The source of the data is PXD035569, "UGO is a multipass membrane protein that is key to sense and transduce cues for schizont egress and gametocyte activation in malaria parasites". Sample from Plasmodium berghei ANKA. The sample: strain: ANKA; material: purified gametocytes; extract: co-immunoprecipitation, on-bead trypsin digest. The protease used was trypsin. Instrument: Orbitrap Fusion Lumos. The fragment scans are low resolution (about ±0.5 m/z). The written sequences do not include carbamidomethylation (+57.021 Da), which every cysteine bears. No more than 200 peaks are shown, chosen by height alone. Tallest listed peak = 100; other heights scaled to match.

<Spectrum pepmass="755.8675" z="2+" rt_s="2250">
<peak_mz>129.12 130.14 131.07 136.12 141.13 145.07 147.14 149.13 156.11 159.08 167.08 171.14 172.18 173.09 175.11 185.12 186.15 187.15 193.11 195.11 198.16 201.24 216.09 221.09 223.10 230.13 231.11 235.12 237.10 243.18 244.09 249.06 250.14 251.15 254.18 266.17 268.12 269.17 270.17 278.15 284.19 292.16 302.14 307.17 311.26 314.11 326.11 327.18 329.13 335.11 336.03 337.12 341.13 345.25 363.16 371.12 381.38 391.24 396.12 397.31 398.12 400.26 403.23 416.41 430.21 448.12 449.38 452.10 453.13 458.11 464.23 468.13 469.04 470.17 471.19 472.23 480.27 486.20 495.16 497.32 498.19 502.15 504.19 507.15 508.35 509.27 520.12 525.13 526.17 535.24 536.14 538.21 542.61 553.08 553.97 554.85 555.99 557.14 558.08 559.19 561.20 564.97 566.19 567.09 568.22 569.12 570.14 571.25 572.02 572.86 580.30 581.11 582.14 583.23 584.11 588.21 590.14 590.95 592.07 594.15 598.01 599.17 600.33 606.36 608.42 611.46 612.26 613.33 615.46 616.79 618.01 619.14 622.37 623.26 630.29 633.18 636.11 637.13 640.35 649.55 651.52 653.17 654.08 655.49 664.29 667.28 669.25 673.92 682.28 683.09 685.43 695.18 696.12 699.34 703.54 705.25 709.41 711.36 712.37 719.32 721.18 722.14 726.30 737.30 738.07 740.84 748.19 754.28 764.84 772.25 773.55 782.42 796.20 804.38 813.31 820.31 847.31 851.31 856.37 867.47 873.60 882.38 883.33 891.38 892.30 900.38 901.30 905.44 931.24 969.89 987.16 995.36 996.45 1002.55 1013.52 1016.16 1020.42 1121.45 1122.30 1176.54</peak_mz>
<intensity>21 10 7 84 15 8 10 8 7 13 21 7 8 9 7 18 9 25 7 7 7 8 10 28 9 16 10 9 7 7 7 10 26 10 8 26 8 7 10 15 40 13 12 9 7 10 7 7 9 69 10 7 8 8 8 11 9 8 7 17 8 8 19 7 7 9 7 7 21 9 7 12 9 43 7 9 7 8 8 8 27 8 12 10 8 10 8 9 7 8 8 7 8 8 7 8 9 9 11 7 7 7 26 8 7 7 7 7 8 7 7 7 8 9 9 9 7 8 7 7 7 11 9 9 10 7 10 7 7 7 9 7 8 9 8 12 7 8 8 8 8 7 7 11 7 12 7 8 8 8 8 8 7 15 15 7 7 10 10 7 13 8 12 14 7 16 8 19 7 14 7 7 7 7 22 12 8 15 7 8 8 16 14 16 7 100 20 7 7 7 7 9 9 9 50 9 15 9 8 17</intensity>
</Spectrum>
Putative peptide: YGNYISNSNTLHK
Estimated probability: 99%
Modified residues: none; Calculated monoisotopic mass: 1509.7212 Da; Error: -0.5 ppm; Explained intensity: 24%; Bond coverage: 10 of 12; Protein match: guanylate cyclase (PBANKA_0910300, A0A509ALT1); Taxon: Plasmodium berghei; Residues whose order the peaks leave open: Y1-G2, N9-T10
Annotated peaks: 147.14 = y1, 284.19 = y2, 397.31 = y3, 612.26 = y5, 699.34 = y6, 813.31 = y7, 900.38 = y8, 1013.52 = y9, 1176.54 = y10, 221.09 = b2, 335.11 = b3, 129.12 = y1-H2O, 266.17 = y2-H2O, 193.11 = a2, 307.17 = a3, 470.17 = a4, 583.23 = a5, 498.19 = b4 or y4, 882.38 = b8-NH3 or y8-H2O, 901.30 = y8 13C